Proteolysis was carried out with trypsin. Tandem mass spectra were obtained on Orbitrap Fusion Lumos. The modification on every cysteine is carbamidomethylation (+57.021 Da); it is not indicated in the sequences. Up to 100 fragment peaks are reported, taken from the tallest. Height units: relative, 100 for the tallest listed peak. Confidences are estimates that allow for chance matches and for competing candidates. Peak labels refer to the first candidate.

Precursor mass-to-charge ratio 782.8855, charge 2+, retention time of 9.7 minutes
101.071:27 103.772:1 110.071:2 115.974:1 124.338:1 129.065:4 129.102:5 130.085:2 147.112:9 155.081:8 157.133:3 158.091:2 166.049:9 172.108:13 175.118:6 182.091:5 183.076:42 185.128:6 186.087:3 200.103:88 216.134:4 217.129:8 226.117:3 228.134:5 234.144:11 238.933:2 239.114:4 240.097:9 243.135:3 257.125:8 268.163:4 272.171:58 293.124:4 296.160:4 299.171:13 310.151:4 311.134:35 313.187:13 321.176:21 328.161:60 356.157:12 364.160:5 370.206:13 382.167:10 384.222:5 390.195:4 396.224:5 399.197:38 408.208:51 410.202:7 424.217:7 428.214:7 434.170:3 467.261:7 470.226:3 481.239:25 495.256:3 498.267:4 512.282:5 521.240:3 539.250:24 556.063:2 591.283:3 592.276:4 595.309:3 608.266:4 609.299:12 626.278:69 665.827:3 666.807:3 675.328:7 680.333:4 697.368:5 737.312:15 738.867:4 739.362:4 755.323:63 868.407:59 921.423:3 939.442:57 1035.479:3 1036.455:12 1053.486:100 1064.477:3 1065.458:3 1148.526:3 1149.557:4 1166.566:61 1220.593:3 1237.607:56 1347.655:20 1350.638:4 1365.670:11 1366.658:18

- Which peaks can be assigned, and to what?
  [(101.071, "imm Q"), (129.102, "y1-18"), (130.085, "y1-17"), (147.112, "y1"), (157.133, "internal AL-28"), (158.091, "internal NA-28"), (172.108, "a2"), (182.091, "b2-18"), (183.076, "b2-17"), (185.128, "internal AL"), (186.087, "internal NA"), (200.103, "b2"), (216.134, "y2-18"), (228.134, "internal LN"), (234.144, "y2"), (243.135, "internal LE"), (257.125, "internal QQ"), (299.171, "internal ALN"), (310.151, "b3-18"), (311.134, "b3-17"), (313.187, "internal QAL"), (321.176, "y3"), (328.161, "b3"), (370.206, "internal ALNA"), (382.167, "b4-17"), (399.197, "b4"), (428.214, "internal NALE"), (470.226, "y9^2"), (495.256, "b5-17"), (512.282, "b5"), (521.240, "y5-18"), (539.250, "y5"), (608.266, "y6-18"), (609.299, "b6-17"), (626.278, "y6"), (680.333, "b7-17"), (697.368, "b7"), (737.312, "y7-18"), (755.323, "y7"), (868.407, "y8"), (939.442, "y9"), (1035.479, "y10-18"), (1036.455, "y10-17"), (1053.486, "y10"), (1166.566, "y11"), (1237.607, "y12"), (1347.655, "y13-18"), (1365.670, "y13")]

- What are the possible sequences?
  AQQALNALESM(+15.99)ASSK (99%)